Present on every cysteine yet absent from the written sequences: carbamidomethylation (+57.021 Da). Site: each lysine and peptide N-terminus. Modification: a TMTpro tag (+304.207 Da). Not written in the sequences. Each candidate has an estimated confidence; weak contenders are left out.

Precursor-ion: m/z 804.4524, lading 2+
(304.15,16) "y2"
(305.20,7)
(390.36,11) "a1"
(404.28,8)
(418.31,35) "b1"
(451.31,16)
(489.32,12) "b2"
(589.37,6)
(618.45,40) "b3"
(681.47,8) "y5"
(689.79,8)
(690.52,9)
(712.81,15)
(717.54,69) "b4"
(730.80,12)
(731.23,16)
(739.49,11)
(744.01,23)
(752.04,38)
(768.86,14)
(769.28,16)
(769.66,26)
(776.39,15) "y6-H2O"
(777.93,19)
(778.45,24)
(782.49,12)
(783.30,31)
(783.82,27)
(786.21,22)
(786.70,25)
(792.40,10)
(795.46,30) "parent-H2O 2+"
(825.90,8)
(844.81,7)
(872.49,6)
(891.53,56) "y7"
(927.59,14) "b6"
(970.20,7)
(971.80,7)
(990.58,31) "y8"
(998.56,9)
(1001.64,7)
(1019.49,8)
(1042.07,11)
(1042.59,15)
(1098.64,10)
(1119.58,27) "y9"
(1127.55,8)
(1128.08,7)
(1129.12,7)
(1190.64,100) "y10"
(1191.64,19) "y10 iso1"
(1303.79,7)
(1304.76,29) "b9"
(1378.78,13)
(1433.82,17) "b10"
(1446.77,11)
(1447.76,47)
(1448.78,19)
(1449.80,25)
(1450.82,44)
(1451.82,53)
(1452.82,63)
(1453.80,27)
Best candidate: IAEVPITFEER
Confidence: 99%
Matched intensity: 39%
Cleavages seen: 7 of 10
Protein: Dolichol-phosphate mannosyltransferase in lipid-linked oligosaccharide synthesis cluster (KY5_7421, A0A291QL55)
Organism: Streptomyces formicae
Precursor neutral mass: 1606.890 Da

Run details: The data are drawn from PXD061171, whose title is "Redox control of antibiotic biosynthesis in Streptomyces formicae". The origin of the sample is Streptomyces formicae. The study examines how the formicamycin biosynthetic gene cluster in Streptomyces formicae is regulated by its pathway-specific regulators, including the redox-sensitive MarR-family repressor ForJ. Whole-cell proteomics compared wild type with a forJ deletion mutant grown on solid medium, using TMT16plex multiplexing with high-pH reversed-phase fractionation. Sample details: material: whole-cell biomass; medium: SFM agar; time: 5 days growth. Protease: trypsin. Spectra were recorded on Orbitrap Eclipse using CID fragmentation. Fragment masses are of low resolution, good to about 0.5 m/z.